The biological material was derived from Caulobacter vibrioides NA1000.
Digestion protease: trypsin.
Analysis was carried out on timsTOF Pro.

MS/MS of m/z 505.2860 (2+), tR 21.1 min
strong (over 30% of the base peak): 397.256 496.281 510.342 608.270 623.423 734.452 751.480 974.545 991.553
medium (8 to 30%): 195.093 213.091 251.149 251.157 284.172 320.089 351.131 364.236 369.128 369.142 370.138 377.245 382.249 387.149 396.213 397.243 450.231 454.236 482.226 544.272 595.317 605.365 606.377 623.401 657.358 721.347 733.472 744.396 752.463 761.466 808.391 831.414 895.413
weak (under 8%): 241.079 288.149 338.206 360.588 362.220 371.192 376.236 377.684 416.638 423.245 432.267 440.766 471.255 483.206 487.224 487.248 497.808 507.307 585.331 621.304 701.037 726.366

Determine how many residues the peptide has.
It contains 8 residues.

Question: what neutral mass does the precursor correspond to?
The value is 1008.557 Da, the product of (m/z − 1.00728) and 2.

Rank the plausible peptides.
EEQLLLHK, 0.99

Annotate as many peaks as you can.
284.172 -> y2 | 397.256 -> y3 | 510.342 -> y4 | 623.423 -> y5 | 751.480 -> y6 | 440.766 -> y7++ | 387.149 -> b3 | 734.452 -> y6-NH3 | 241.079 -> b2-H2O | 369.142 -> b3-H2O | 482.226 -> b4-H2O | 483.206 -> b4-NH3 | 496.281 -> precursor-H2O++ | 251.149 -> int(LH) | 364.236 -> int(LLH) | 371.192 -> int(EQL)

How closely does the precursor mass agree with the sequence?
Calculation gives m/z 505.2875, hence an error of -2.9 ppm.

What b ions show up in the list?
b3.

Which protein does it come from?
Uncharacterized protein (CCNA_00318, A0A0H3C499), residues 109 to 116.

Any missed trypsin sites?
Zero missed sites.